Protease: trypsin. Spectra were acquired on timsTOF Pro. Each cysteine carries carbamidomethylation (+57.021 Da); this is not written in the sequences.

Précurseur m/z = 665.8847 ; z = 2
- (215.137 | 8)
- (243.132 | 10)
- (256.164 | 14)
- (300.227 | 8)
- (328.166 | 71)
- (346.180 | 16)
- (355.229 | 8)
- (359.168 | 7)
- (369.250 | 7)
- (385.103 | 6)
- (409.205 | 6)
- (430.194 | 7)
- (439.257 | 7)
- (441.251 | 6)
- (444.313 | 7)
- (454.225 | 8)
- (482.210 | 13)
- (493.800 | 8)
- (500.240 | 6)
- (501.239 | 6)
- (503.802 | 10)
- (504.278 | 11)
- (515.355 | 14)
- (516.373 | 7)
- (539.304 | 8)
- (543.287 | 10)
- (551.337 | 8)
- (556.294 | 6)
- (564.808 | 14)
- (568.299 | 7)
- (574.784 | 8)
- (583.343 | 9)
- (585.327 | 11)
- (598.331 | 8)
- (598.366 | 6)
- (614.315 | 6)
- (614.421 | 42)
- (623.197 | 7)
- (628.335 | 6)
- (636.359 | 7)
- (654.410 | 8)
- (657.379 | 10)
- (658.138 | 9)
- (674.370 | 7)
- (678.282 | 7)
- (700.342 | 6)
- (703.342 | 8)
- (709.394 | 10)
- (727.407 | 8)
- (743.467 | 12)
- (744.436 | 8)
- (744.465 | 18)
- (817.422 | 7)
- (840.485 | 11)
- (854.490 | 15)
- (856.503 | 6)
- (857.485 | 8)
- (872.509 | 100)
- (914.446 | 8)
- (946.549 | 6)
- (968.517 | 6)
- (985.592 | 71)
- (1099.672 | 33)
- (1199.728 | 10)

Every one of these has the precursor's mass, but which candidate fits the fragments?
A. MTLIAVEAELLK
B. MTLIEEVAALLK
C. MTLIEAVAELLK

It's B: MTLIEEVAALLK. The counts of b and y ions that match are 4 for A, 7 for B and 5 for C.

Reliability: 99%
Peak identities: 215.137 is internal TL, 243.132 is internal IE, 256.164 is internal AAL, 328.166 is b3-H2O+, 346.180 is b3+, 369.250 is internal AALL, 441.251 is b4-H2O+, 515.355 is y5+, 614.421 is y6+, 657.379 is parent-NH3++, 743.467 is y7+, 872.509 is y8+, 985.592 is y9+, 1199.728 is y11+